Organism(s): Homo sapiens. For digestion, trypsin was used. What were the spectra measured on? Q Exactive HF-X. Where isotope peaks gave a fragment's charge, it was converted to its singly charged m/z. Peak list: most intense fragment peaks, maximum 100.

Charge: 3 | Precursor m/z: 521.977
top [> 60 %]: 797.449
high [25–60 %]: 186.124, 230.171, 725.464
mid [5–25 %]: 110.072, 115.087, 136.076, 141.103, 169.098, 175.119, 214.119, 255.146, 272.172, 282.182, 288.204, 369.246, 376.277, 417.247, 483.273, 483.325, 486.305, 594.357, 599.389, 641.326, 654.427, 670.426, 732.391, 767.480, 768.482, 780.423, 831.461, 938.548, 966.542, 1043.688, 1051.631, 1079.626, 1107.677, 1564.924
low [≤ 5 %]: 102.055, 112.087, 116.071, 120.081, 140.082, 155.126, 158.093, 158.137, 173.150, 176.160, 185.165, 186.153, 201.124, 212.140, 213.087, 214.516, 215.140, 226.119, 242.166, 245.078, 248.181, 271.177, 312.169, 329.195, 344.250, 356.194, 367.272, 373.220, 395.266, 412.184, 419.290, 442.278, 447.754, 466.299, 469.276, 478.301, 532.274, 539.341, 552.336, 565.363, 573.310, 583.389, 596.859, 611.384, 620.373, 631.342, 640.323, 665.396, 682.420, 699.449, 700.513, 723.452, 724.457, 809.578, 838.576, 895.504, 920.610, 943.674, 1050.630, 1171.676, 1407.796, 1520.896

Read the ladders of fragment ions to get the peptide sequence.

Precursor: m/z 521.977; charge: 3+; neutral mass: 1562.909 Da.

y ions, from the C-terminus, starting at water plus a proton (19.018):
y1 175.119: +156.101 = R
y2 272.172: +97.053 = P
y3 373.220: +101.048 = T
y4 486.305: +113.085 = L/I
y5 599.389: +113.084 = L/I
y6 670.426: +71.037 = A
y7 767.480: +97.054 = P
Gap from the last y ion to MH+: 796.44 = residues left unassigned

b ladder from the N-terminus, baseline proton = 1.007:
b2 483.325: +482.318 = a gap, perhaps P + R, after taking off the terminal +229.16
b3 611.384: +128.059 = Q
b4 682.420: +71.036 = A
b5 797.449: +115.029 = D

From these steps alone: <482.318>QADPALLTPR. Each L may be isoleucine.

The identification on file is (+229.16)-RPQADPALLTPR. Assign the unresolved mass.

(+229.16)-RP accounts for the 482.318 gap (calc. 482.317).
Its calculated mass is 1562.910 Da, and the precursor gives 1562.909.

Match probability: 0.99
Identified fragments: b(5) = 797.449; intact tag = 230.171; y(1) = 175.119; y(2)-17 = 255.146; b(3)-17 = 594.357; y(7) = 767.480; a(4) = 654.427; y(5) = 599.389; int PAL = 282.182; y(4) = 486.305; y(2) = 272.172; b(5)-17 = 780.423; b(7)^2+ = 483.273; b(2) = 483.325; y(6) = 670.426; y(1)-17 = 158.093; imm. R-17 = 112.087; y(3) = 373.220; a(3) = 583.389; b(4)-17 = 665.396; b(3) = 611.384; y(3)-17 = 356.194; int PQAD = 412.184; b(6)^2+ = 447.754; b(2)-17 = 466.299; b(4) = 682.420; y(4)-17 = 469.276; int PALL = 395.266; b(2)^2+ = 242.166